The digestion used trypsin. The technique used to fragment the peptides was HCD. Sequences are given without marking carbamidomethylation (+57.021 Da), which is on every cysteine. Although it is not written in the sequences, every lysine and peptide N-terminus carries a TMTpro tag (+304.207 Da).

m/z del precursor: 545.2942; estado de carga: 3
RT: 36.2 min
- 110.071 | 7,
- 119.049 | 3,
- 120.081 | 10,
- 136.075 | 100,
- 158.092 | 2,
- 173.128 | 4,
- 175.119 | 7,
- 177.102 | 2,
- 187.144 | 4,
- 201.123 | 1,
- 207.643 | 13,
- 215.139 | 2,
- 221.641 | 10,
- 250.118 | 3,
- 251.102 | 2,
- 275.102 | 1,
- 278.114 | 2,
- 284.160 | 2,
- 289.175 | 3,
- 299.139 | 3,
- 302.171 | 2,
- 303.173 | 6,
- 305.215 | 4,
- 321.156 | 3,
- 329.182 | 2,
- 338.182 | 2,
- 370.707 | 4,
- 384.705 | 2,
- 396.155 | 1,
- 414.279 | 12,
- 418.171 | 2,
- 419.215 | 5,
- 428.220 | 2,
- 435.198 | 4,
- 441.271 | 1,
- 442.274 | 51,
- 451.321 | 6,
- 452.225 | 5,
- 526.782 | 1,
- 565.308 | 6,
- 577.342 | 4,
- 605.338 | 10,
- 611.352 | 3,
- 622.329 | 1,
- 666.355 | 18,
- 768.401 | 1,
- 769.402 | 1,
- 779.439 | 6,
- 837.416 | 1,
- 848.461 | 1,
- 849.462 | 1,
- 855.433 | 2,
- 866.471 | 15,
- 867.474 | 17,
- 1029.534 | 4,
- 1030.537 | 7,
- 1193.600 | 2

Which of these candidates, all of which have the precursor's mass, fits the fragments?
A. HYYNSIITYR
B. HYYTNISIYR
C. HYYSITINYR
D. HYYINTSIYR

Chosen: C (HYYSITINYR).

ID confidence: very strong, 99%
Annotated peaks: H immonium 110.071 | Y immonium 136.075 | y1-NH3 158.092 | int(SI-CO) 173.128 | y1 175.119 | int(IT-CO) 187.144 | int(SI) 201.123 | int(IT) 215.139 | b1^2+ 221.641 | int(NY-CO) 250.118 | int(YS) 251.102 | int(NY) 278.114 | int(SIT-H2O) 284.160 | int(SIT) 302.171 | b2^2+ 303.173 | intact tag 305.215 | y2-NH3 321.156 | int(TIN) 329.182 | y2 338.182 | b3^2+ 384.705 | a1 414.279 | b4-H2O^2+ 419.215 | b4^2+ 428.220 | y3-NH3 435.198 | b1 442.274 | y3 452.225 | y4 565.308 | a2 577.342 | b2 605.338 | y5 666.355 | b3 768.401 | y6 779.439 | b4-H2O 837.416 | y7-H2O 848.461 | b4 855.433 | y7 866.471 | y8 1029.534